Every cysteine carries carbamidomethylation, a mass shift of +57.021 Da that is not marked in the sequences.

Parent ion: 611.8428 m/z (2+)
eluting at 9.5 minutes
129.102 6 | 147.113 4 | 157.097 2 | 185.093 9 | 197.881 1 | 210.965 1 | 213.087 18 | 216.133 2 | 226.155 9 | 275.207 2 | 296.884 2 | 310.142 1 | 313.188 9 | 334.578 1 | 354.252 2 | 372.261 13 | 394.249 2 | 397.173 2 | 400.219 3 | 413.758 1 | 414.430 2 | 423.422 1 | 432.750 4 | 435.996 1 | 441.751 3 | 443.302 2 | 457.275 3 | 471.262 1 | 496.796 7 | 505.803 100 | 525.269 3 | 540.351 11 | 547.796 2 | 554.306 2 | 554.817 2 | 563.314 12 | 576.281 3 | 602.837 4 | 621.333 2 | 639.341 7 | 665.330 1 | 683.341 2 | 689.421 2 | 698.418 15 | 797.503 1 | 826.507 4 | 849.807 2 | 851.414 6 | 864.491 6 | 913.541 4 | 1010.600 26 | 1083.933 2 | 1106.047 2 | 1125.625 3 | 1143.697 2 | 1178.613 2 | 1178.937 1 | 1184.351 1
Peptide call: PDPSKSAPAPKK (99%)
Chemical formula: C54H91N15O17; Calculated monoisotopic mass: 1221.6717 Da; Mass error: -0.6 ppm; Intensity explained: 84%; Bond coverage: 10 of 11; Neutral mass: 1221.671 Da; Residues the ladder does not order: S6-A7
Assigned peaks:
129.102 6 y1-H2O | 147.113 4 y1 | 157.097 2 unassigned | 185.093 9 a2 | 197.881 1 unassigned | 210.965 1 unassigned | 213.087 18 b2 | 216.133 2 internal SK | 226.155 9 internal PK | 275.207 2 y2 | 296.884 2 unassigned | 310.142 1 b3 | 313.188 9 internal PSK | 334.578 1 unassigned | 354.252 2 y3-H2O | 372.261 13 y3 | 394.249 2 unassigned | 397.173 2 b4 | 400.219 3 internal PSKS | 413.758 1 y8²⁺ | 414.430 2 unassigned | 423.422 1 unassigned | 432.750 4 unassigned | 435.996 1 unassigned | 441.751 3 unassigned | 443.302 2 y4 | 457.275 3 y9²⁺ | 471.262 1 unassigned | 496.796 7 y10-H2O²⁺ | 505.803 100 y10²⁺ | 525.269 3 b5 | 540.351 11 y5 | 547.796 2 unassigned | 554.306 2 y11-H2O²⁺ | 554.817 2 unassigned | 563.314 12 y11²⁺ | 576.281 3 unassigned | 602.837 4 parent-H2O²⁺ | 621.333 2 unassigned | 639.341 7 unassigned | 665.330 1 b7-H2O | 683.341 2 b7 | 689.421 2 unassigned | 698.418 15 y7 | 797.503 1 unassigned | 826.507 4 y8 | 849.807 2 unassigned | 851.414 6 b9 | 864.491 6 unassigned | 913.541 4 y9 | 1010.600 26 y10 | 1083.933 2 unassigned | 1106.047 2 unassigned | 1125.625 3 y11 | 1143.697 2 unassigned | 1178.613 2 unassigned | 1178.937 1 unassigned | 1184.351 1 unassigned

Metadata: The sample: run type: standard. The spectra were recorded with HCD fragmentation. Material: synthetic peptides.